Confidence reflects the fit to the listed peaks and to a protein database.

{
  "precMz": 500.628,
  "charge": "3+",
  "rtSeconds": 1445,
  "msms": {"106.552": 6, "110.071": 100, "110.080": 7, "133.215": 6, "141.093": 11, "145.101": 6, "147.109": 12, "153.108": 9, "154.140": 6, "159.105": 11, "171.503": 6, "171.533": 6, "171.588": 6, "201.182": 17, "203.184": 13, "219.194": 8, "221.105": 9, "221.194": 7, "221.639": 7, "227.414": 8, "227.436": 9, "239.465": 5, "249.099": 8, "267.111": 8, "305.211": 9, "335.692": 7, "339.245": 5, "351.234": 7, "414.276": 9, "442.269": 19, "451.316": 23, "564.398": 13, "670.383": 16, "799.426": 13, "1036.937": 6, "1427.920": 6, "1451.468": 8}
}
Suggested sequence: [+304.2054]-HLDEHLK[+304.2054]
P(correct): 0.95
Calculated monoisotopic mass: 1498.8717 Da | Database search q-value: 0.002 | Measured neutral mass: 1498.862 Da | Residues the ladder does not order: L2-D3
Peaks accounted for: imm(H) (110.071) | y1 (451.316) | b1 (442.269) | b3 (670.383) | b4 (799.426) | y2 (564.398) | a1 (414.276) | cleaved tag (305.211) | b3^2+ (335.692) | b1^2+ (221.639) | y3^2+ (351.234)

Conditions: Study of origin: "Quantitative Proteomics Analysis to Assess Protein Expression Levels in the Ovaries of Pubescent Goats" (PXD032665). The biological source of the sample is Capra hircus. The sample: strain: Anhui white goat; material: ovary; itraq mix: prepubertal and pubertal ovaries. Proteins were subjected to digestion with trypsin. The data come from Q Exactive HF.